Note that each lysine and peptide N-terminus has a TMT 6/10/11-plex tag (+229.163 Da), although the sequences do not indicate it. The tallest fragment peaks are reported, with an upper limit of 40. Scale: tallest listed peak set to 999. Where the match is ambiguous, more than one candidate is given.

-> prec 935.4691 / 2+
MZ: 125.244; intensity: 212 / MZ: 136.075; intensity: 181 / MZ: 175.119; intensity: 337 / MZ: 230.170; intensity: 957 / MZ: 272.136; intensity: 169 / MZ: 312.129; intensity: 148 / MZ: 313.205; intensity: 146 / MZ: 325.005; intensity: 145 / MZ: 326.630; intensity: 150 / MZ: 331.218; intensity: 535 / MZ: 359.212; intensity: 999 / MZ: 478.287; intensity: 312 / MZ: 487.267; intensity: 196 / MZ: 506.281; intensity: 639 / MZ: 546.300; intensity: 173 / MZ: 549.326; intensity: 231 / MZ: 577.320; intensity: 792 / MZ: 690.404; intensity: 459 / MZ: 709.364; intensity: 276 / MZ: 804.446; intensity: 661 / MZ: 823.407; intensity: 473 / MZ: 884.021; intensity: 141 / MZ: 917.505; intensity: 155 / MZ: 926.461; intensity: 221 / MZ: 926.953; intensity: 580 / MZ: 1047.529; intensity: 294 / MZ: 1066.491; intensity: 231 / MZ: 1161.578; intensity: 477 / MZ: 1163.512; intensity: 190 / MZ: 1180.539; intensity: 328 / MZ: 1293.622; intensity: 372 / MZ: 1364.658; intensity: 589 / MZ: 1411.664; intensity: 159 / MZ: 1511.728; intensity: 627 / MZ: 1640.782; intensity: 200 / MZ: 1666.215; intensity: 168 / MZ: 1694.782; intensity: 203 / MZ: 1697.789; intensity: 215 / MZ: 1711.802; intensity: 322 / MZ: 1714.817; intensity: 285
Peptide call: EFALNNENYSLGNR (0.99)
PTMs: only the fixed ones
Formula: C78[13C]4H125N22[15N]O27
Monoisotopic mass: 1868.9220 Da
Cleavages seen: 10 of 13
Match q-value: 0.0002
Precursor neutral mass: 1868.924 Da
Residues whose order the peaks leave open: N6-E7, L11-N13
Fragment matches: {"136.075": "Imm-Y", "175.119": "y1", "230.170": "tag ion", "272.136": "y2-NH3", "331.218": "a1", "359.212": "b1", "478.287": "a2", "506.281": "b2", "546.300": "y5", "549.326": "a3", "577.320": "b3", "690.404": "b4", "709.364": "y6", "804.446": "b5", "823.407": "y7", "926.461": "precursor-H2O 2+", "926.953": "precursor-NH3 2+", "1047.529": "b7", "1066.491": "y9", "1161.578": "b8", "1163.512": "y10-NH3", "1180.539": "y10", "1293.622": "y11", "1364.658": "y12", "1411.664": "b10", "1511.728": "y13"}

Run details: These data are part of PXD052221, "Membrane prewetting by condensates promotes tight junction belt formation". Species: Canis lupus familiaris. The sample: strain: MDCK-II. Proteolytic enzyme: trypsin. For these measurements the instrument was Orbitrap Fusion Lumos.